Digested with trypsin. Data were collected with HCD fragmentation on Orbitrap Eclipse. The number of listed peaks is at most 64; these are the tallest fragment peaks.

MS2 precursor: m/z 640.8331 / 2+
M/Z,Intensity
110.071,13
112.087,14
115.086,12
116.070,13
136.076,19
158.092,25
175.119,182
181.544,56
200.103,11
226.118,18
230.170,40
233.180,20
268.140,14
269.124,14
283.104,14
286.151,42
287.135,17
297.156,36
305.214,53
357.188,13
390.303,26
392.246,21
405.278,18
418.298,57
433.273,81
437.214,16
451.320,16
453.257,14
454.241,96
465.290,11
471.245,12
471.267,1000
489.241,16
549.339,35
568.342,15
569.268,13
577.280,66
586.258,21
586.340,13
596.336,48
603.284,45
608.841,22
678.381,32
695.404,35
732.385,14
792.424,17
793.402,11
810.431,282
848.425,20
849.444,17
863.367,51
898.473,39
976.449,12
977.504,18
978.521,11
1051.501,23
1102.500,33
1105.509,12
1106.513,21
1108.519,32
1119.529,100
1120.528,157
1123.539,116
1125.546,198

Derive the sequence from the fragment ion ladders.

Charge 2+ and m/z 640.8331 put the neutral mass of the precursor at 1279.652 Da.

Series: y; read from: C-terminus; start: water plus a proton (19.018):
y1 175.119: +156.101 = R
y ion 489.241: +314.122 = a gap that fits Q + W (order open)
y ion 603.284: +114.043 = N
y ion 863.367: +260.083 = a gap that fits E + M (order open)
Delta (MH+ - last y): 417.29 = L/I with the terminal +304.21

b ladder, starting at 1.007 for a proton, read from the N-terminus:
b1 418.298: +417.291 = L/I with the terminal +304.21
b2 549.339: +131.041 = M
b3 678.381: +129.042 = E
b4 792.424: +114.043 = N
b5 849.444: +57.020 = G
b6 977.504: +128.060 = Q
Step from the final b ion to the whole peptide (MH+ - H2O): 285.14 = a gap that fits E + R, or V + W (order open)

b 977.504 plus y 175.119 differs from the neutral mass plus two protons by 129.04 = E

Matched to (tmtpro)-IMENGQER, 1279.652 Da calc. The steps do not tell L from I, so the letters chosen there are not shown by the ladders.

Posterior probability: 99%
Fragment ions: 175.119 is y(1), 489.241 is y(4), 603.284 is y(5), 863.367 is y(7), 418.298 is b(1), 549.339 is b(2), 678.381 is b(3), 792.424 is b(4), 849.444 is b(5), 977.504 is b(6), 158.092 is y(1)-NH3, 286.151 is y(2)-H2O, 287.135 is y(2)-NH3, 586.258 is y(5)-NH3, 390.303 is a(1), 112.087 is imm. R-NH3, 305.214 is cleaved tag
Further peaks fit a co-eluting peptide: (tmtpro)-QYVDPAQR [z=2] - 471.267 is y(4), 596.336 is b(2), 695.404 is b(3), 810.431 is b(4), 848.425 is y(7), 978.521 is b(6)